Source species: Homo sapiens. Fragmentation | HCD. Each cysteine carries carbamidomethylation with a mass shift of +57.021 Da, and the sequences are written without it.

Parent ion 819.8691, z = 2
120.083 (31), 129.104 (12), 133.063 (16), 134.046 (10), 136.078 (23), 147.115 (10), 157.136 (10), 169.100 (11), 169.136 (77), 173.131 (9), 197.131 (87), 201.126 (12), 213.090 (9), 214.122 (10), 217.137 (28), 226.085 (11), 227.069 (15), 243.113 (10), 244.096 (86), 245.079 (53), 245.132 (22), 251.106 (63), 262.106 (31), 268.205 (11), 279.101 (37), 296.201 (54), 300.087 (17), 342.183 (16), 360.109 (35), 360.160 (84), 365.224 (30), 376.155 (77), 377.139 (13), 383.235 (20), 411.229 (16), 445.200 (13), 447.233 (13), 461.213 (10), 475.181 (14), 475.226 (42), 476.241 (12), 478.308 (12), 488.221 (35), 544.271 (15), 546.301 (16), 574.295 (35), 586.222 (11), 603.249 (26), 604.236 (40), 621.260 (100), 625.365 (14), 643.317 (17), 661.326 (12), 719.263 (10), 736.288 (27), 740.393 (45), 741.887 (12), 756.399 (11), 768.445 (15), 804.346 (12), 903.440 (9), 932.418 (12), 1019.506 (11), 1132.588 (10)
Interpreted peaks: 621.26 y5, 197.13 internal PV, 244.10 y2-H2O, 360.16 internal DPF, 376.16 b3, 169.14 internal PV-CO, 251.11 a2, 296.20 internal PVV, 245.08 y2-NH3, 475.23 b4, 604.24 y5-NH3, 279.10 b2, 488.22 internal PFDQ, 360.11 y3-NH3, 574.30 b5, 262.11 y2, 120.08 imm. F, 217.14 internal PF-CO, 736.29 y6, 603.25 y5-H2O, 136.08 imm. Y, 245.13 internal PF, 383.24 internal PVVS, 643.32 b6-H2O, 546.30 a5, 625.37 internal PVVSIE, 377.14 y3, 445.20 internal SIED, 201.13 internal SI, 661.33 b6, 756.40 b7-H2O, 719.26 y6-NH3, 134.05 y1, 173.13 internal SI-CO, 213.09 internal DP
Proposed peptide: DYPVVSIEDPFDQD - confident, 99%
Chemical formula: C73H103N15O28; Theoretical neutral mass: 1637.7097 Da; Precursor error: +8.5 ppm; Matched intensity: 76%; Bonds covered: 10 of 13; Residues the ladder does not order: D1-Y2, I7-E8, P10-F11